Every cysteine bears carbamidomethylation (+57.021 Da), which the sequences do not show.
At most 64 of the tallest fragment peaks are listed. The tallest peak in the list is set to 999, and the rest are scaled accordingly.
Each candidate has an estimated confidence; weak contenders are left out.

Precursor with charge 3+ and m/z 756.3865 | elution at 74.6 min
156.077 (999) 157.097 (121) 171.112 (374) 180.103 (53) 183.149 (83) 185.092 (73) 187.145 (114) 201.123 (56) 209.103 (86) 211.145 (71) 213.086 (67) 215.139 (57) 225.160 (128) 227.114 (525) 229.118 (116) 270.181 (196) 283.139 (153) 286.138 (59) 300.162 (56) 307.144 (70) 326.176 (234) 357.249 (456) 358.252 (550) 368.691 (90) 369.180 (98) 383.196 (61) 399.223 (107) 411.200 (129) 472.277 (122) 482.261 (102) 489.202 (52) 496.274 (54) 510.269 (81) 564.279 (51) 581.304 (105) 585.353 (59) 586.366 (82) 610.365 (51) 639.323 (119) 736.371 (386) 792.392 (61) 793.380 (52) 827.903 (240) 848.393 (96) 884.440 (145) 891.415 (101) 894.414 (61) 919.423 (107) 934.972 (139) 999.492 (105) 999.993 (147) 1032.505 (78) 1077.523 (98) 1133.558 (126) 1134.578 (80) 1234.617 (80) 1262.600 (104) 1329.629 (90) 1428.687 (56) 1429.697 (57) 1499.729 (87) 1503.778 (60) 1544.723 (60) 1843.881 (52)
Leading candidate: LGVETIAVDRYENAPGQQVAH (99%)
Chemical formula: C98H155N29O33
Error: +1.5 ppm
Intensity explained: 60%
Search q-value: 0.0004
Source protein: Formate-dependent phosphoribosylglycinamide formyltransferase (purT, Q1LMC7)
Residues: 34-54
Species: Cupriavidus metallidurans
Neutral mass: 2266.138 Da
Cleavage: one end was not made by the enzyme
Residues the ladder does not order: V8-A14, G16-Q18
Assigned peaks:
m/z 156.077: y1
m/z 227.114: y2
m/z 326.176: y3
m/z 639.323: y6
m/z 736.371: y7
m/z 368.691: y7^2
m/z 792.392: y14^2
m/z 827.903: y15^2
m/z 884.440: y16^2
m/z 934.972: y17^2
m/z 999.492: y18^2
m/z 1077.523: y20^2
m/z 171.112: b2
m/z 270.181: b3
m/z 399.223: b4
m/z 209.103: y2-H2O
m/z 283.139: y5-NH3^2
m/z 1032.505: y10-H2O
m/z 482.261: b5-H2O
m/z 157.097: int(GV)
m/z 187.145: int(TI-CO)
m/z 201.123: int(VE-CO)
m/z 215.139: int(TI)
m/z 229.118: int(VE)
m/z 286.138: int(GVE)
m/z 411.200: int(PGQQ)
m/z 510.269: int(PGQQV)
m/z 581.304: int(PGQQVA)
m/z 999.993: y18^2+i

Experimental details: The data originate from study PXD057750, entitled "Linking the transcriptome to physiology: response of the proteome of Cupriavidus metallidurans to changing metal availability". Organism(s): Cupriavidus metallidurans CH34. Experimental condition: medium: Tris-buffered mineral salt medium with sodium gluconate. The protease used was trypsin. Setup: Orbitrap Exploris 480, HCD.